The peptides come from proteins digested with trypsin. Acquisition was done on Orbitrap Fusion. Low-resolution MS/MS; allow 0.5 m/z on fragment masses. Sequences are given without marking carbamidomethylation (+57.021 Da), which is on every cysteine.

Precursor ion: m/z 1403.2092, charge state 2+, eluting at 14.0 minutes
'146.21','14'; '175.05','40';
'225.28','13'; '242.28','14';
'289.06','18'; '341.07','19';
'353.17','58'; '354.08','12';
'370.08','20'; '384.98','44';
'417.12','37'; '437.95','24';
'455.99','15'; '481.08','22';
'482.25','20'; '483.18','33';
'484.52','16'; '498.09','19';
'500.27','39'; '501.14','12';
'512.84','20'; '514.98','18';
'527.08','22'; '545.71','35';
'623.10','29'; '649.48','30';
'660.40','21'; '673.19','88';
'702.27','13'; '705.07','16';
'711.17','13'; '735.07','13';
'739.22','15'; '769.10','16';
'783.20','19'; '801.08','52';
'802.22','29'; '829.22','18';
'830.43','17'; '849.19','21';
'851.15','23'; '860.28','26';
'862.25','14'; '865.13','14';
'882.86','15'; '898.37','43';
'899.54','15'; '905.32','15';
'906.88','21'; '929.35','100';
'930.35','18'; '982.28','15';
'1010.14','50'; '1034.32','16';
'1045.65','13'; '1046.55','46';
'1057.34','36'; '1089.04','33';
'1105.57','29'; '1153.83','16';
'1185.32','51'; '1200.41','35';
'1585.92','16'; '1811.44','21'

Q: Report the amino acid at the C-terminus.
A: That is arginine (R).

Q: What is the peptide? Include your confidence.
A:
#1 LQQLQQQQQQQQLQQQQQQQNR (99%)

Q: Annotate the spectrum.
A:
y1+ 175.05
y2+ 289.06
y3+ 417.12
y5+ 673.19
y7+ 929.35
y8+ 1057.34
y9+ 1185.32
b3+ 370.08
b4+ 483.18
b6+ 739.22
y4-H2O+ 527.08
y6-H2O+ 783.20
b3-NH3+ 353.17
b9-H2O+ 1105.57
b3-NH3+ isotope 354.08
y7+ isotope 930.35

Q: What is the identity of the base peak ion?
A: Ion: y7+. m/z: 929.35. Corresponds to the last 7 residues (QQQQQNR), charge 1+.